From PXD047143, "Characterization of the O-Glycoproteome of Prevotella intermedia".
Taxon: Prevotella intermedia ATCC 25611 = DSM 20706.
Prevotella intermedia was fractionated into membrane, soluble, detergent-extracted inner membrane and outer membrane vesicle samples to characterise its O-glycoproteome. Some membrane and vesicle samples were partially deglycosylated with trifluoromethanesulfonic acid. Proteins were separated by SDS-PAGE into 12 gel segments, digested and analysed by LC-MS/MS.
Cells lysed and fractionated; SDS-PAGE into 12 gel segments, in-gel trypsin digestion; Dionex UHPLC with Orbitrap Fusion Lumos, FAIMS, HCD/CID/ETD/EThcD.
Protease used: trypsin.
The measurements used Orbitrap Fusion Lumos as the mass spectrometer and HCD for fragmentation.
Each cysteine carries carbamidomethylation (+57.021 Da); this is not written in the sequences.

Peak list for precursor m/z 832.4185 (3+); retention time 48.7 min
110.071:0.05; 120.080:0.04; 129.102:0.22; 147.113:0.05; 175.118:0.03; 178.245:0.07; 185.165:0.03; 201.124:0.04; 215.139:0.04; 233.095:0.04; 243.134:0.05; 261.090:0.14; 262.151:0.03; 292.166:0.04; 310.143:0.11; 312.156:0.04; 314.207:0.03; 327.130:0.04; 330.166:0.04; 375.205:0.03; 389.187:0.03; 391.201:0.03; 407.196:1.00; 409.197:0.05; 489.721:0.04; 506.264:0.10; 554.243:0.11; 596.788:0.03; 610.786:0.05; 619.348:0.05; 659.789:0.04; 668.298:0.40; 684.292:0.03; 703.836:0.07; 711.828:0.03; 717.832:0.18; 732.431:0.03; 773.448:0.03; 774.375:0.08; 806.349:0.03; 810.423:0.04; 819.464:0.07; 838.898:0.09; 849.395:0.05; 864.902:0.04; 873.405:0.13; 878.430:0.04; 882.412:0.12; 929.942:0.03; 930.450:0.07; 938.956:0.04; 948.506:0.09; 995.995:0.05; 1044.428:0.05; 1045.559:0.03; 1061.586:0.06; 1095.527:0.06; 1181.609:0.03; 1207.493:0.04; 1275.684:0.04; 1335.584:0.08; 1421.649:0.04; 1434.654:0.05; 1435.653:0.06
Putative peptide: KYSTMTHEELDVLESILVPM[Dioxidation]K
Posterior probability: 90%
Not ruled out: none
Molecular formula: C109H179N25O37S2 | Theoretical neutral mass: 2494.2335 Da | Mass error: +0.1 ppm | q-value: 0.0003 | Order taken from the database: K1-Y2, S3-H7
Explained peaks: {"y1": 147.113, "y2": 310.143, "y3": 407.196, "y4": 506.264, "y5": 619.348, "y6": 732.431, "y7": 819.464, "y8": 948.506, "y9": 1061.586, "y11": 1275.684, "b2": 292.166, "b7": 849.395, "b8++": 489.721, "b9++": 554.243, "b10++": 610.786, "b11": 1335.584, "b11++": 668.298, "b12": 1434.654, "b12++": 717.832, "b13++": 774.375, "b14++": 838.898, "b15++": 882.412, "b16++": 938.956, "y1-H2O": 129.102, "y3-H2O": 389.187, "b11-NH3++": 659.789, "b15-H2O++": 873.405, "b16-H2O++": 929.942, "internal SI": 201.124, "internal EL-CO": 215.139, "internal TM": 233.095, "internal EL": 243.134, "internal PM[Dioxidation]": 261.090, "internal LES-H2O": 312.156, "internal SIL": 314.207, "internal LES": 330.166, "Imm-H": 110.071, "b12 isotope": 1435.653}